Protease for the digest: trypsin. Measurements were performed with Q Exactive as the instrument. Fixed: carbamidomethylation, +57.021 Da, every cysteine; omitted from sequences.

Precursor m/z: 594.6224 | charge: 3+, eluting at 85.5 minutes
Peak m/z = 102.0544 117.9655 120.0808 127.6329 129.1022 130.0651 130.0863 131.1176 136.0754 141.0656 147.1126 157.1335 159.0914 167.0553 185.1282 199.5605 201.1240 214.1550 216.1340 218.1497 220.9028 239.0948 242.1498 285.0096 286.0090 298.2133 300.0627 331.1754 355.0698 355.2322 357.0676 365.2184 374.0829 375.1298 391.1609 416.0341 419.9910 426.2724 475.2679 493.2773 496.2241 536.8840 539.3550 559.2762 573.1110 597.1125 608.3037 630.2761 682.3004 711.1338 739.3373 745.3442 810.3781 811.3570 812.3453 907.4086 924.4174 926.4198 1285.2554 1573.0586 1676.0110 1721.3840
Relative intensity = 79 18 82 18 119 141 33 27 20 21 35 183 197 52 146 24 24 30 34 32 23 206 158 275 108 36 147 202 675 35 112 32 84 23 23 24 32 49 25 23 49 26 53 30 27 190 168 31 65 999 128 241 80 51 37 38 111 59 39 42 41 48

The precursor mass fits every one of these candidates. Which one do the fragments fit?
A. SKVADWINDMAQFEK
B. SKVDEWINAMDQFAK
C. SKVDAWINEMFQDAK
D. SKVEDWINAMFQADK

B; SKVDEWINAMDQFAK. Count of matched b and y ions: 2 for A, 11 for B, 5 for C and 8 for D.

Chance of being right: 0.99
Matched peaks: imm E (102.0544), imm F (120.0808), y1-H2O (129.1022), y1-NH3 (130.0863), y1 (147.1126), imm W (159.0914), y2-NH3 (201.1240), b2 (216.1340), y2 (218.1497), y3 (365.2184), int MDQ (375.1298), int DQF (391.1609), y4-H2O (475.2679), y4 (493.2773), b5 (559.2762), y5 (608.3037), y6 (739.3373), b6 (745.3442), y7 (810.3781), y8-NH3 (907.4086), y8 (924.4174)